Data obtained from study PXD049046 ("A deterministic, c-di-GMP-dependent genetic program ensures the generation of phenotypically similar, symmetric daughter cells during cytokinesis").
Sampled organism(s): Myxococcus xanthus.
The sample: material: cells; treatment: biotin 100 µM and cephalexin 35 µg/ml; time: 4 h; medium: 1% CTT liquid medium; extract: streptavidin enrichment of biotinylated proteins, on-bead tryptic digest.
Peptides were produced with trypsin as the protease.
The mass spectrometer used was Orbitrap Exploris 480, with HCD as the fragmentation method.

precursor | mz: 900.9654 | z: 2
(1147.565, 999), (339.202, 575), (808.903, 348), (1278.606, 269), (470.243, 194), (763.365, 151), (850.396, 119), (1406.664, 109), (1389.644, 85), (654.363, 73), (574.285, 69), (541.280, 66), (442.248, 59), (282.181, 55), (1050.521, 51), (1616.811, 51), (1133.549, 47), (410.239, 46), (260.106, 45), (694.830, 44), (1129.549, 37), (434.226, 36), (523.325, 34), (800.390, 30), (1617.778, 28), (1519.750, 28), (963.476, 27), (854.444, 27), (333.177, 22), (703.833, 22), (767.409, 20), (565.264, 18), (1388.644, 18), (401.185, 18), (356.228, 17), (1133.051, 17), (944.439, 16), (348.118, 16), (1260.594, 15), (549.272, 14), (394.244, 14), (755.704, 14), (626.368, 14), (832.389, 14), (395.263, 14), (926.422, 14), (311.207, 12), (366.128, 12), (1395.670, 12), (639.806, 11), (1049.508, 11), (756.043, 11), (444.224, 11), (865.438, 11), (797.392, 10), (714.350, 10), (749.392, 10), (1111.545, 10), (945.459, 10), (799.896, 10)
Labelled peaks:
int QM	260.106
b3	282.181
y3	333.177
int PIQ	339.202
b4	395.263
y4	434.226
int PIQM	470.243
b5	523.325
y5	565.264
y11(2+)	574.285
a6	626.368
y12(2+)	639.806
b6	654.363
y13-18(2+)	694.830
y13(2+)	703.833
y7	763.365
y15-18(2+)	799.896
y15-17(2+)	800.390
y15(2+)	808.903
y8-18	832.389
y8	850.396
y16(2+)	865.438
y9	963.476
y10	1050.521
y11-18	1129.549
y11	1147.565
y12-18	1260.594
y12	1278.606
y13-18	1388.644
y13-17	1389.644
y13	1406.664
y14	1519.750
y15	1616.811
Possible peptides: {"AIPIQMPSLSPTMTEGK": 0.99}
Formula: C78H133N19O25S2
Mass error: +0.1 ppm
Bond coverage: 13 of 16
Neutral mass: 1799.916 Da
Stretches of unproven order: P11-T12, E15-K17